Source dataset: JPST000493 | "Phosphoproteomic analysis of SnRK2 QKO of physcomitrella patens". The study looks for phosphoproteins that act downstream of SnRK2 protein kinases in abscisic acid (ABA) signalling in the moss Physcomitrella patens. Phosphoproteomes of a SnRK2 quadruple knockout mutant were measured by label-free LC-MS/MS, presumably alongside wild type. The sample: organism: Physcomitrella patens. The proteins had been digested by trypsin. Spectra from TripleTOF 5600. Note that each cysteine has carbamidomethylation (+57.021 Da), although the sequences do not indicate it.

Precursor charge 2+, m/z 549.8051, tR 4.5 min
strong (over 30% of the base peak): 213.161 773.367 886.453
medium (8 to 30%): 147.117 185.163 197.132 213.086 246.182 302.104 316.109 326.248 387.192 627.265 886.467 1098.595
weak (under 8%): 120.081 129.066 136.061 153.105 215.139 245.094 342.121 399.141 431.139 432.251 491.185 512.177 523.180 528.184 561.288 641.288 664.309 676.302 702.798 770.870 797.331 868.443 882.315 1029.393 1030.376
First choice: VLLPDEGEVK (confidence 0.99)
Modified residues: none | Calculated mass: 1097.5968 Da | Bonds covered: 6 of 9 | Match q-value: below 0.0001 | Neutral mass: 1097.596 Da | Stretches of unproven order: V1-L2, G7-E8, V9-K10
What each peak is: y7 at 773.37, y8 at 886.45, b2 at 213.16, a2 at 185.16, y2 at 246.18, y7²⁺ at 387.19, int PD at 213.09, b3 at 326.25, int PDEGEV at 627.27, y4 at 432.25, y6 at 676.30, y8-H2O at 868.44, int DEGE at 431.14, y5 at 561.29